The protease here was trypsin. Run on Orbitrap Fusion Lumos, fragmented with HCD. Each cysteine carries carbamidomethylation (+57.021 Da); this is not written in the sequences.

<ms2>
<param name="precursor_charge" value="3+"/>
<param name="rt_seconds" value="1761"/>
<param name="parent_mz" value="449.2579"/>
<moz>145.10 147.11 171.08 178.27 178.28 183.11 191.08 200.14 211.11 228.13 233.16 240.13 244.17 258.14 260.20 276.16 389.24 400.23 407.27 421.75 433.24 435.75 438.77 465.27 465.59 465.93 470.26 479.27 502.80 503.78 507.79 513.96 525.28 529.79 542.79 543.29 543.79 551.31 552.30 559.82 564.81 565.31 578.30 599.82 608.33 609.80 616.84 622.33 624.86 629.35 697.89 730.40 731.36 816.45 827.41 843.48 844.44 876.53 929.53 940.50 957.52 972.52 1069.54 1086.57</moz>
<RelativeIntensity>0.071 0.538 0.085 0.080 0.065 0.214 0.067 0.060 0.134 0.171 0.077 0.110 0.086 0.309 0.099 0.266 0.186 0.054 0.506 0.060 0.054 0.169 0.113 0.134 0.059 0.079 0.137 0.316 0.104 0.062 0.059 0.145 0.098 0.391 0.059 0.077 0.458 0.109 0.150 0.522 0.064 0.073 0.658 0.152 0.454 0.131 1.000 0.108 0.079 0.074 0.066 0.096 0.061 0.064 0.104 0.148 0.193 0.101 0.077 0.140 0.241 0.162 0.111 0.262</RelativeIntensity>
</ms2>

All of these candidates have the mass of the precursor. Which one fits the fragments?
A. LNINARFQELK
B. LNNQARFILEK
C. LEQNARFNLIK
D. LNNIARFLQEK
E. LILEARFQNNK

B, peptide LNNQARFILEK. Matches (b and y ions) = 10 for A, 12 for B, 6 for C, 6 for D and 2 for E.

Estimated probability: 99%
Annotation:
147.11: y1
200.14: a2
211.11: b2-NH3
228.13: b2
258.14: y2-H2O
276.16: y2
389.24: y3
438.77: y7^2
470.26: b8-H2O^2
479.27: b8^2
502.80: y8^2
551.31: y9-NH3^2
559.82: y9^2
608.33: y10-NH3^2
616.84: y10^2
816.45: a7
827.41: b7-NH3
844.44: b7
876.53: y7
929.53: a8
940.50: b8-NH3
957.52: b8